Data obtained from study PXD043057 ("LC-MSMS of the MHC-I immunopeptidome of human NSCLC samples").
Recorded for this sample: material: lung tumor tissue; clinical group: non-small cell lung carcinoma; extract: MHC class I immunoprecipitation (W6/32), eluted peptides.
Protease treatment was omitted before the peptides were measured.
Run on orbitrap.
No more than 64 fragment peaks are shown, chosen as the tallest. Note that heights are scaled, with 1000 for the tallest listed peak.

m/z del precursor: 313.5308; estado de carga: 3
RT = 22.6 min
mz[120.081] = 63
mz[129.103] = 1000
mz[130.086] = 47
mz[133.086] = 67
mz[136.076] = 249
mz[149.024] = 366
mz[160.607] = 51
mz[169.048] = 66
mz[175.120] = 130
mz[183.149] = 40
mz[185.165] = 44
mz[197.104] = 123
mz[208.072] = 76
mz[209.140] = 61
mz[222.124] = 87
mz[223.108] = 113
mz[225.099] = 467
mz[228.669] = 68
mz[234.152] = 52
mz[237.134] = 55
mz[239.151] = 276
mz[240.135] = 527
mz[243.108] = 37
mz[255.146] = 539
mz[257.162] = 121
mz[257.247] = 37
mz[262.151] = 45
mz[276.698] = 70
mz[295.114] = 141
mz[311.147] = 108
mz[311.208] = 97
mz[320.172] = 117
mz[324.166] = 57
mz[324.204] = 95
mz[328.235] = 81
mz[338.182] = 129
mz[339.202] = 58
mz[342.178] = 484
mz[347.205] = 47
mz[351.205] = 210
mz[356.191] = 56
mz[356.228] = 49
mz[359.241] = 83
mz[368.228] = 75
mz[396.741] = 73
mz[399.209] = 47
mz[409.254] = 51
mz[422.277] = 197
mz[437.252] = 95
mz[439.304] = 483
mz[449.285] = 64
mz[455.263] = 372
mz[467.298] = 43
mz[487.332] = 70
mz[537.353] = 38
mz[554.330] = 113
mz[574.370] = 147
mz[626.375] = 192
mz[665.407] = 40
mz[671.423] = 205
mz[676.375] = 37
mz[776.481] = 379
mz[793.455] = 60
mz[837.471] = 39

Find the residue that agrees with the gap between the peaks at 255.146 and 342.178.
The difference is 87.032, which corresponds to serine (S), residue mass 87.032.

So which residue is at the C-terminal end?
Valine, symbol V.

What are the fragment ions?
255.15	y2+ +HV
342.18	y3+ +S
455.26	y4+ +L
554.33	y5+ +V
257.16	b2+ +KQ
237.13	y2-H2O+
324.17	y3-H2O+
437.25	y4-H2O+
665.41	y6-NH3+
793.46	y7-NH3+
396.74	y7-H2O++
239.15	b2-H2O+
240.14	b2-NH3+
120.08	b2-H2O++
368.23	b3-NH3+
467.30	b4-NH3+
234.15	b4-NH3++
320.17	LSH-H2O internal
338.18	LSH internal
356.23	QKV internal

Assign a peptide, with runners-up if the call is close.
1) KQKVLSHV: 0.99

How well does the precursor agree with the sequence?
The calculated m/z is 313.5309, so the error is -0.4 ppm.

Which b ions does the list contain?
b2.

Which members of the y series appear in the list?
y2, y3, y4 and y5.

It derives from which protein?
Transcription factor JunD (JUND, P17535), residues 325 to 332.